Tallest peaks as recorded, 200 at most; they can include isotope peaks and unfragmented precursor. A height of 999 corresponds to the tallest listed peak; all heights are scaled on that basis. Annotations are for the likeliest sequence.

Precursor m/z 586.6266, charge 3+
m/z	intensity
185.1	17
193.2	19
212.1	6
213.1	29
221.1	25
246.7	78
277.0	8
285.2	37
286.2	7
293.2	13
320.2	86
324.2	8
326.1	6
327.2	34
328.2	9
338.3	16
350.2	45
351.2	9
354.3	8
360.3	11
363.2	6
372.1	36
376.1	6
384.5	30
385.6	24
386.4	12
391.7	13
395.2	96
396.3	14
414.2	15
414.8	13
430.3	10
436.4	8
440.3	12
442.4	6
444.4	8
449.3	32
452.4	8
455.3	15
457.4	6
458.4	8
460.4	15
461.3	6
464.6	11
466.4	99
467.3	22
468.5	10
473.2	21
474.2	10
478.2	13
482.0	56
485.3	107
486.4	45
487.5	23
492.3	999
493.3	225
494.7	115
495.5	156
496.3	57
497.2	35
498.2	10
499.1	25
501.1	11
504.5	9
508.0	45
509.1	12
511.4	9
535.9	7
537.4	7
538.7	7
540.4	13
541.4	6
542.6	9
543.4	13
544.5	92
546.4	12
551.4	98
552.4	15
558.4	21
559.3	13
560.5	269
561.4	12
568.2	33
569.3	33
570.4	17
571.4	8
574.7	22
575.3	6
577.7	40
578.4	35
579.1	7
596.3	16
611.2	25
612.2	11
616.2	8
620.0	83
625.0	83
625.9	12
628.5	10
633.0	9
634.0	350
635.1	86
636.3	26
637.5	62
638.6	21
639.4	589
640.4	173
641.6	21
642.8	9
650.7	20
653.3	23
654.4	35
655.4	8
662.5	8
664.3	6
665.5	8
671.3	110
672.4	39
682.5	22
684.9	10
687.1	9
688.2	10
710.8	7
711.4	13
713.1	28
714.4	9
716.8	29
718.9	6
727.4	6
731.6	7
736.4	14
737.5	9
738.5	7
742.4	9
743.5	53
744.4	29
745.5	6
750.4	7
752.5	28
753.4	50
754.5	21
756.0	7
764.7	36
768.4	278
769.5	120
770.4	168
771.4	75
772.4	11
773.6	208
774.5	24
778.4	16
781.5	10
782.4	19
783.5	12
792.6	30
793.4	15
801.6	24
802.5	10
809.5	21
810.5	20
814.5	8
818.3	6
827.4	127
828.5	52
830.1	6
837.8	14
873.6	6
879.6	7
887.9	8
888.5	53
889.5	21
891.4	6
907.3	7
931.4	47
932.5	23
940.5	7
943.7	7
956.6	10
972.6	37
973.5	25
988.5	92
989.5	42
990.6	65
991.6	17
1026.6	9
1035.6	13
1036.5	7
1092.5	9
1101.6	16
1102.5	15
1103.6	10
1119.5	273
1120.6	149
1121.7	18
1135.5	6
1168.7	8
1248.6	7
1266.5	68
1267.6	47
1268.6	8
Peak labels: 395.2: y3, 492.3: y4, 246.7: y4++, 639.4: y5, 768.4: y6, 931.4: y7, 466.4: y7++, 988.5: y8, 494.7: y8++, 544.5: y9++, 637.5: y10++, 773.6: y13++, 213.1: b2, 327.2: b3, 485.3: b5, 671.3: b6, 770.4: b7, 827.4: b8, 990.6: b9, 1119.5: b10, 560.5: b10++, 634.0: b11++, 653.3: b6-H2O, 752.5: b7-H2O, 551.4: b10-H2O++, 625.0: b11-H2O++, 320.2: y2-H2O or y5++, 396.3: y3 13C, 486.4: b5 13C, 493.3: y4 13C, 640.4: y5 13C, 672.4: b6 13C, 769.5: y6 13C, 771.4: b7 13C, 828.5: b8 13C, 932.5: y7 13C, 989.5: y8 13C, 991.6: b9 13C, 1120.6: b10 13C
Interpretation: VINGTWVGYEFPGYR, probability 99%
PTMs: none | Formula: C84H116N20O22 | Precursor error: +0.4 ppm | Explained intensity: 66% | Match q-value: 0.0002 | Protein: Beta-crystallin B3 (Crybb3, P02524) | Location: 153-167 | Species: Rattus norvegicus | Order not shown by the fragments: V1-I2, G4-T5, G13-R15

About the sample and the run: The sample analysed here came from Rattus norvegicus. Conditions of this sample: strain: Brown Norway; material: retina. Enzyme used for proteolysis: trypsin. Mass spectrometer used: LTQ Orbitrap Velos. The fragment scans are low resolution (about ±0.5 m/z).